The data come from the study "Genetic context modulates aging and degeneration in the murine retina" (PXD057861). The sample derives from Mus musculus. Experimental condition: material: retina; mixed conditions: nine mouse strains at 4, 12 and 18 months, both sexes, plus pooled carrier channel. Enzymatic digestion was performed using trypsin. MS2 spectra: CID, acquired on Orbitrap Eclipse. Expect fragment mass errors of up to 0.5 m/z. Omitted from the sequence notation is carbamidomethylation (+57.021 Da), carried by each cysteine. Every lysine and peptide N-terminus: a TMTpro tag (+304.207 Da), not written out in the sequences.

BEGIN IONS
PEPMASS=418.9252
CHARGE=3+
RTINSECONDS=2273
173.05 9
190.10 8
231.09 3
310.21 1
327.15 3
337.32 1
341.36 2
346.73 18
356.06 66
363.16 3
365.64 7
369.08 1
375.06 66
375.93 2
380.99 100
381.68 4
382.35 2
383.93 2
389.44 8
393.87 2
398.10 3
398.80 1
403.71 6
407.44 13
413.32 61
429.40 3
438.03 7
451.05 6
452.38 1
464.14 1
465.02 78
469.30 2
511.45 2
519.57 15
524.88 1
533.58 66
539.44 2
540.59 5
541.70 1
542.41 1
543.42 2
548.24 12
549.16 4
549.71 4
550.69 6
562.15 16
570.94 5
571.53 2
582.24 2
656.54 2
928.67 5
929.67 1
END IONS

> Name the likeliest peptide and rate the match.
RVLIAAHGN (confidence 0.99)

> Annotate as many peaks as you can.
mz,ion
173.05,y2-NH3+
190.10,y2+
327.15,y3+
356.06,b7+++
375.06,b8+++
389.44,y8-NH3++
398.10,y4+
413.32,prec-H2O+++
429.40,b5++
465.02,b6++
469.30,y5+
533.58,b7++
543.42,b2-NH3+
562.15,b8++
656.54,b3-NH3+
928.67,b6+
929.67,b6+ iso1

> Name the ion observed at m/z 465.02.
For m/z 465.02, the assignment is b6++: the first 6 residues (RVLIAA), charge 2+.

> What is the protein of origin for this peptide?
Phosphoglycerate mutase 2 (Pgam2, O70250), residues 180 to 188 (not unique: other genes encoding it, 1).

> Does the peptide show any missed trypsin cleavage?
Missed sites: 1, after R1.